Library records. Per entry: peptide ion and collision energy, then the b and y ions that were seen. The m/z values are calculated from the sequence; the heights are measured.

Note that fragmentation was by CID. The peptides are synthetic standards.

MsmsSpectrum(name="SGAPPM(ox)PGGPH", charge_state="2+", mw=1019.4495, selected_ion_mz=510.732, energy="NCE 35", peak_list=[(216.0979, 2, "b3"), (313.1506, 3, "b4"), (354.6603, 2, "y7^2"), (403.1867, 100, "y8^2"), (438.7053, 18, "y9^2"), (464.2252, 7, "y5"), (467.2160, 2, "y10^2"), (557.2388, 5, "b6"), (708.3134, 10, "y7"), (805.3661, 6, "y8")])

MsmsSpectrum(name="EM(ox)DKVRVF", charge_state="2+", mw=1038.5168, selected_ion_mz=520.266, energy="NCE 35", peak_list=[(324.7132, 43, "y5^2"), (388.1920, 29, "b6^2"), (421.2558, 100, "y3"), (437.7262, 71, "b7^2"), (455.7444, 43, "y7^2"), (648.4191, 43, "y5"), (763.4461, 43, "y6")])

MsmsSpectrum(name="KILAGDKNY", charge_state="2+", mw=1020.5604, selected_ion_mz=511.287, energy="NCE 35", peak_list=[(182.0812, 6, "y1"), (242.1863, 10, "b2"), (296.1241, 15, "y2"), (355.2704, 16, "b3"), (363.7291, 2, "b7^2"), (390.6980, 1, "y7^2"), (420.7505, 40, "b8^2"), (424.2191, 17, "y3"), (426.3075, 18, "b4"), (447.2400, 4, "y8^2"), (483.3289, 5, "b5"), (539.2460, 3, "y4"), (596.2675, 27, "y5"), (598.3559, 29, "b6"), (667.3046, 44, "y6"), (726.4509, 66, "b7"), (780.3887, 100, "y7"), (840.4938, 4, "b8"), (893.4727, 54, "y8")])

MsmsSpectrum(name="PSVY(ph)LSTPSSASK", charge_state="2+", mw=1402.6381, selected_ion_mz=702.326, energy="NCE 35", peak_list=[(234.1448, 4, "y2"), (284.1605, 4, "b3"), (305.1819, 3, "y3"), (392.2140, 4, "y4"), (479.2460, 4, "y5"), (527.1901, 26, "b4"), (560.7498, 3, "y10^2"), (576.2988, 100, "y6"), (610.2839, 23, "y11^2"), (640.2742, 34, "b5"), (653.8000, 7, "y12^2"), (677.3464, 36, "y7"), (727.3062, 6, "b6"), (764.3785, 57, "y8"), (828.3539, 10, "b7"), (877.4625, 41, "y9"), (1120.4922, 39, "y10"), (1170.5078, 1, "b11"), (1219.5607, 14, "y11"), (1257.5399, 2, "b12"), (1306.5927, 8, "y12")])

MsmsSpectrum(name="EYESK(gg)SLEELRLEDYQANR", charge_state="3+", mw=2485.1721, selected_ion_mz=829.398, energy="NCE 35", peak_list=[(360.1990, 1, "y3"), (488.2576, 1, "y4"), (582.7914, 16, "y9^2"), (639.3335, 32, "y10^2"), (651.3209, 33, "y5"), (703.8548, 28, "y11^2"), (739.8597, 2, "b11^2"), (751.3257, 3, "b5"), (766.3478, 8, "y6"), (768.3761, 29, "y12^2"), (796.4017, 2, "b12^2"), (860.9230, 3, "b13^2"), (868.4341, 100, "y14^2"), (895.3904, 4, "y7"), (918.4365, 5, "b14^2"), (951.4418, 1, "b7"), (989.5031, 9, "y15^2"), (999.9682, 2, "b15^2"), (1008.4745, 6, "y8"), (1033.0190, 18, "y16^2"), (1063.9974, 1, "b16^2"), (1080.4844, 2, "b8"), (1097.5404, 9, "y17^2"), (1209.5270, 1, "b9")])

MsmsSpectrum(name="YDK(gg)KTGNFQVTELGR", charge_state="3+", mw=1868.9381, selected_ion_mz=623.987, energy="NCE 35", peak_list=[(232.1404, 3, "y2"), (261.1214, 1, "b3^2"), (279.0975, 9, "b2"), (288.1610, 1, "y5^2"), (345.2245, 16, "y3"), (375.6927, 1, "b5^2"), (401.7245, 3, "y7^2"), (404.2034, 1, "b6^2"), (461.2249, 3, "b7^2"), (474.2671, 18, "y4"), (475.2587, 9, "y8^2"), (521.2354, 15, "b3"), (532.2802, 5, "y9^2"), (534.7591, 10, "b8^2"), (560.7909, 2, "y10^2"), (575.3148, 100, "y5"), (598.7884, 45, "b9^2"), (611.3148, 4, "y11^2"), (648.3226, 34, "b10^2"), (649.3304, 6, "b4"), (674.3832, 74, "y6"), (675.3622, 40, "y12^2"), (698.8464, 5, "b11^2"), (750.3781, 4, "b5"), (763.3677, 7, "b12^2"), (796.4312, 22, "y13^2"), (802.4418, 20, "y7"), (807.3995, 3, "b6"), (819.9097, 4, "b13^2"), (848.4205, 1, "b14^2"), (853.9446, 10, "y14^2"), (921.4424, 9, "b7"), (949.5101, 3, "y8"), (1068.5109, 5, "b8"), (1196.5695, 1, "b9")])

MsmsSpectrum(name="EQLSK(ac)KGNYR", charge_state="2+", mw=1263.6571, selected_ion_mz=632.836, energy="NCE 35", peak_list=[(258.1085, 15, "b2"), (338.1823, 9, "y2"), (371.1925, 7, "b3"), (404.2272, 8, "y6^2"), (447.7432, 19, "y7^2"), (452.2252, 10, "y3"), (458.2245, 2, "b4"), (464.2484, 2, "b8^2"), (504.2853, 56, "y8^2"), (509.2467, 100, "y4"), (545.7800, 1, "b9^2"), (568.3146, 49, "y9^2"), (637.3416, 34, "y5"), (756.4250, 3, "b6"), (807.4471, 29, "y6"), (813.4465, 3, "b7"), (894.4792, 65, "y7"), (927.4894, 4, "b8"), (1007.5632, 35, "y8"), (1090.5527, 4, "b9"), (1135.6218, 2, "y9")])

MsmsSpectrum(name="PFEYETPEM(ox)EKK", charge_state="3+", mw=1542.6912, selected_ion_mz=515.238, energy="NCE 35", peak_list=[(147.1128, 2, "y1"), (202.6288, 3, "y3^2"), (245.1284, 17, "b2"), (275.2078, 25, "y2"), (276.1465, 7, "y4^2"), (340.6678, 3, "y5^2"), (374.1711, 21, "b3"), (389.1942, 43, "y6^2"), (404.2504, 6, "y3"), (439.7180, 51, "y7^2"), (504.2393, 39, "y8^2"), (537.2344, 15, "b4"), (551.2858, 12, "y4"), (585.7710, 42, "y9^2"), (650.2923, 65, "y10^2"), (666.2770, 100, "b5"), (680.3284, 43, "y5"), (699.3001, 25, "b11^2"), (723.8265, 49, "y11^2"), (767.3246, 20, "b6"), (777.3811, 47, "y6"), (864.3774, 1, "b7"), (878.4288, 6, "y7"), (993.4200, 2, "b8"), (1007.4714, 2, "y8")])

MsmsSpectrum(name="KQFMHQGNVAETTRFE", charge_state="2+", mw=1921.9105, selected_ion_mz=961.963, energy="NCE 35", peak_list=[(404.2292, 3, "b3"), (451.2299, 6, "y3"), (535.2697, 10, "b4"), (552.2776, 11, "y4"), (562.2725, 1, "y10^2"), (571.2822, 2, "b10^2"), (626.3018, 2, "y11^2"), (635.8035, 3, "b11^2"), (653.3253, 50, "y5"), (672.3286, 33, "b5"), (686.3273, 11, "b12^2"), (694.8313, 15, "y12^2"), (736.8512, 2, "b13^2"), (760.3516, 5, "y13^2"), (782.3679, 34, "y6"), (800.3872, 30, "b6"), (814.9017, 49, "b14^2"), (833.8857, 85, "y14^2"), (853.4050, 52, "y7"), (857.4087, 11, "b7"), (888.4359, 86, "b15^2"), (897.9150, 50, "y15^2"), (952.4734, 43, "y8"), (971.4516, 6, "b8"), (1066.5164, 17, "y9"), (1070.5200, 23, "b9"), (1123.5378, 100, "y10"), (1141.5571, 20, "b10"), (1251.5964, 65, "y11"), (1270.5997, 31, "b11"), (1371.6473, 8, "b12"), (1388.6553, 72, "y12"), (1472.6951, 4, "b13"), (1519.6958, 27, "y13"), (1666.7642, 27, "y14"), (1794.8228, 2, "y15")])

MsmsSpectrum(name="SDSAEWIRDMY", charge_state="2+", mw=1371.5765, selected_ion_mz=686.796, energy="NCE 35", peak_list=[(203.0663, 2, "b2"), (290.0983, 2, "b3"), (313.1216, 5, "y2"), (361.1354, 2, "b4"), (428.1486, 4, "y3"), (442.2102, 2, "y6^2"), (473.2249, 2, "b8^2"), (490.1780, 11, "b5"), (506.7315, 8, "y7^2"), (530.7383, 23, "b9^2"), (542.2501, 2, "y8^2"), (584.2497, 52, "y4"), (585.7661, 15, "y9^2"), (596.2586, 100, "b10^2"), (643.2795, 3, "y10^2"), (676.2573, 12, "b6"), (697.3338, 30, "y5"), (789.3414, 21, "b7"), (883.4131, 31, "y6"), (945.4424, 14, "b8"), (1012.4557, 11, "y7"), (1060.4694, 19, "b9"), (1083.4928, 2, "y8"), (1170.5248, 3, "y9"), (1191.5099, 37, "b10")])

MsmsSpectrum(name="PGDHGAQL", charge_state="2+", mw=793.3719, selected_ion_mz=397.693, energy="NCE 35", peak_list=[(132.1019, 4, "y1"), (155.0815, 2, "b2"), (232.5981, 1, "b5^2"), (260.1605, 10, "y2"), (268.1166, 7, "b6^2"), (270.1085, 15, "b3"), (331.1976, 2, "y3"), (332.1459, 100, "b7^2"), (388.2191, 77, "y4"), (407.1674, 23, "b4"), (464.1888, 5, "b5"), (525.2780, 13, "y5"), (535.2260, 15, "b6"), (640.3049, 4, "y6"), (663.2845, 11, "b7"), (697.3264, 8, "y7")])

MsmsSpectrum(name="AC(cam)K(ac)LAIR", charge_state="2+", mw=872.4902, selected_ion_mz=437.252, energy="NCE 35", peak_list=[(175.1190, 15, "y1"), (232.0750, 27, "b2"), (288.2030, 23, "y2"), (321.7185, 4, "y5^2"), (359.2401, 38, "y3"), (402.1806, 73, "b3"), (472.3242, 54, "y4"), (515.2646, 16, "b4"), (586.3018, 16, "b5"), (642.4297, 100, "y5"), (699.3858, 15, "b6")])

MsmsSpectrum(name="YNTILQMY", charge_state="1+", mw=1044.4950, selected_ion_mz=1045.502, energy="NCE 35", peak_list=[(313.1216, 3, "y2"), (379.1612, 5, "b3"), (441.1802, 14, "y3"), (492.2453, 12, "b4"), (554.2643, 20, "y4"), (605.3293, 30, "b5"), (667.3484, 5, "y5"), (733.3879, 54, "b6"), (768.3961, 11, "y6"), (864.4284, 100, "b7"), (882.4390, 3, "y7")])

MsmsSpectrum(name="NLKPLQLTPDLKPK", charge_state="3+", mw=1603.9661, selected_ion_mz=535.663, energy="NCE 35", peak_list=[(228.1343, 6, "b2"), (244.1656, 2, "y2"), (347.7159, 8, "b6^2"), (349.2158, 36, "y6^2"), (356.2292, 1, "b3"), (399.7396, 12, "y7^2"), (404.2580, 17, "b7^2"), (454.7818, 25, "b8^2"), (456.2816, 3, "y8^2"), (485.3446, 7, "y4"), (566.3661, 2, "b5"), (600.3715, 4, "y5"), (617.3637, 1, "b11^2"), (625.3793, 11, "y11^2"), (681.4112, 12, "b12^2"), (689.4268, 17, "y12^2"), (694.4246, 16, "b6"), (697.4243, 100, "y6"), (729.9376, 2, "b13^2"), (745.9689, 2, "y13^2"), (798.4720, 10, "y7"), (807.5087, 10, "b7"), (908.5564, 11, "b8"), (911.5560, 4, "y8")])